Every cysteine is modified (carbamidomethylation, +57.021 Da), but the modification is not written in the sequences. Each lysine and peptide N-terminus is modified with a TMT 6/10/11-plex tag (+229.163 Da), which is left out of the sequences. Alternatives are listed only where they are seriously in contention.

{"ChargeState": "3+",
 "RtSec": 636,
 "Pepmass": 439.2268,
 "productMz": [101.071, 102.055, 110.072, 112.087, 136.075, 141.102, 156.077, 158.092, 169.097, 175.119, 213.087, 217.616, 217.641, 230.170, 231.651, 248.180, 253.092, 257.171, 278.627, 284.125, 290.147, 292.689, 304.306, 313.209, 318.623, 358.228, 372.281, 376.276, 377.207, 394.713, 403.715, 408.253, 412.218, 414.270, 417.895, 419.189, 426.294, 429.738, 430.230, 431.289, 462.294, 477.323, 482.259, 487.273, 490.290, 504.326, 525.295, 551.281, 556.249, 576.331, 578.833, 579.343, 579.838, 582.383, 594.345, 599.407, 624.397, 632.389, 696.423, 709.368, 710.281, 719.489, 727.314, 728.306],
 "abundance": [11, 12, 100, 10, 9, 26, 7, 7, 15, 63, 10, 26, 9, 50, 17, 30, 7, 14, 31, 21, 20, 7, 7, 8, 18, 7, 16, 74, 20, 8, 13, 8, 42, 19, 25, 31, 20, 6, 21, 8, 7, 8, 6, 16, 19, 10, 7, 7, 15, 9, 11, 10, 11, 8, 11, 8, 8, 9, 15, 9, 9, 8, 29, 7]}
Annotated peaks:
imm. H	110.072
y1	175.119
tag ion	230.170
y3	419.189
y4++	278.627
y6	727.314
prec-CH4SO+++	417.895
b2-CH4SO	426.294
b1	377.207
y2	290.147
b2	490.290
y4	556.249
b5-CH4SO	696.423
imm. E	102.055
imm. R-NH3	112.087
y6-NH3	710.281
b4-CH4SO	582.383
a2	462.294
y1-NH3	158.092
Ranking: {"M(ox)IVGNHEDR": "99%"}
Modifications: oxidation on M1; Calculated mass: 1314.6553 Da; Precursor mass error: +2.5 ppm; Explained intensity: 44%; Bond coverage: 7 of 8; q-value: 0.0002; Order not shown by the fragments: G4-N5

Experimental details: The sample is from Rattus norvegicus. Experimental condition: material: adenohypophysis; multiplexed conditions: negative control and GnRH (gonadorelin) treated. enzyme=trypsin. Tandem mass spectra were obtained on Q Exactive HF by means of HCD fragmentation.